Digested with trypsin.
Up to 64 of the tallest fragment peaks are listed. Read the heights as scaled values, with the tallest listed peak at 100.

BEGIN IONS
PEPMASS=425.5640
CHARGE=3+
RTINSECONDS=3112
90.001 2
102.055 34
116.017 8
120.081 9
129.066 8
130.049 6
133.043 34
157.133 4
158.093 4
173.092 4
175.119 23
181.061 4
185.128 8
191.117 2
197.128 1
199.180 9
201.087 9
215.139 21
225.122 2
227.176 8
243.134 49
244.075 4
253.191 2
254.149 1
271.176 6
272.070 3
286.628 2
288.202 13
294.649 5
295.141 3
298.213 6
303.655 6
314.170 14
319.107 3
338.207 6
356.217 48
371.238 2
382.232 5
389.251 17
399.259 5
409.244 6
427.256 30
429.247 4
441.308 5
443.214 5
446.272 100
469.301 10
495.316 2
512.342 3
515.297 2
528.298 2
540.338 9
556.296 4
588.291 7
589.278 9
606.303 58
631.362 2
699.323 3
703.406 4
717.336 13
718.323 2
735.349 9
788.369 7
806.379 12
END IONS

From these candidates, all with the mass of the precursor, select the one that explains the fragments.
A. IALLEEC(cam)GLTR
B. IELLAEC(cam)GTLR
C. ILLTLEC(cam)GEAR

Option B. Per candidate, the matched b and y ions number 9 for A, 12 for B and 3 for C.

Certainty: 99%
Fragment matches:
102.055,imm. E
133.043,imm. C(cam)
157.133,int. LA-28
158.093,y1-17
173.092,int. AE-28
175.119,y1
185.128,int. LA
199.180,int. LL-28
201.087,int. AE
215.139,a2
225.122,b2-18
227.176,int. LL
243.134,b2
271.176,y2-17
288.202,y2
294.649,y5-18^2
295.141,y5-17^2
298.213,int. LLA
303.655,y5^2
314.170,int. LAE
319.107,int. C(cam)GT
338.207,b3-18
356.217,b3
371.238,y3-18
389.251,y3
427.256,int. ELLA
429.247,y4-17
441.308,a4
446.272,y4
469.301,b4
512.342,a5
540.338,b5
588.291,y5-18
589.278,y5-17
606.303,y5
717.336,y6-18
718.323,y6-17
735.349,y6
788.369,y7-18
806.379,y7